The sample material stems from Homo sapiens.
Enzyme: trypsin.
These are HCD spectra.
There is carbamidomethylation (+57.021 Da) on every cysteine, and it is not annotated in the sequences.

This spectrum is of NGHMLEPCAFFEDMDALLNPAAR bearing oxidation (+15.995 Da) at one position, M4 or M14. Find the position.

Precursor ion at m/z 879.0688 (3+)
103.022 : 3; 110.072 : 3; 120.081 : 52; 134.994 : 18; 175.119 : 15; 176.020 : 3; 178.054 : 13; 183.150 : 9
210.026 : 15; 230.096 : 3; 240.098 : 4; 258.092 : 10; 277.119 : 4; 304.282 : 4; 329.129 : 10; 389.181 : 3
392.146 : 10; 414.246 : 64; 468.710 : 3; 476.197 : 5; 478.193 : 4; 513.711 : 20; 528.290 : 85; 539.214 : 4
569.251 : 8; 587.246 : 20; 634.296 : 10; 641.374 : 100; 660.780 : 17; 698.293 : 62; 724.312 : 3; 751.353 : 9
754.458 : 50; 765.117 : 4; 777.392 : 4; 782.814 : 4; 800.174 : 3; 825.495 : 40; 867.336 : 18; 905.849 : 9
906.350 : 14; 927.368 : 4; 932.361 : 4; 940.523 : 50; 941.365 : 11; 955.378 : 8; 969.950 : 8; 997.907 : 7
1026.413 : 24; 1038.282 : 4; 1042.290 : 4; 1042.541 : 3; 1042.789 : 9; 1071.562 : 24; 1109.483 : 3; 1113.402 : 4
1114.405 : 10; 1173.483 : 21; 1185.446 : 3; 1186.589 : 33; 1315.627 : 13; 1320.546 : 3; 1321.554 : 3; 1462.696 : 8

The site is M4, that is, NGHM[Oxidation]LEPCAFFEDMDALLNPAAR. Supporting ion data: b6 at 698.293, y10 at 1071.562 and y11 at 1186.589. Fit: M4, not M14.

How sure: 0.99
Identified fragments: y1 175.119, y4 414.246, y5 528.290, y6 641.374, y7 754.458, y8 825.495, y9 940.523, y10 1071.562, y11 1186.589, y12 1315.627, y13 1462.696, b5 569.251, b6 698.293, b8 955.378, b8²⁺ 478.193, b9 1026.413, b9²⁺ 513.711, b10 1173.483, b10²⁺ 587.246, b11 1320.546, b11²⁺ 660.780, b13²⁺ 782.814, b15²⁺ 905.849, b16²⁺ 941.365, b17²⁺ 997.907, b6-CH4SO 634.296, b10-CH4SO 1109.483, b16-H2O²⁺ 932.361, int PC-CO 230.096, int PC 258.092, int FE 277.119, int PCA 329.129, int FED 392.146, int PCAF 476.197, int FFED 539.214, H immonium 110.072, F immonium 120.081, b15²⁺+i 906.350, b11+i 1321.554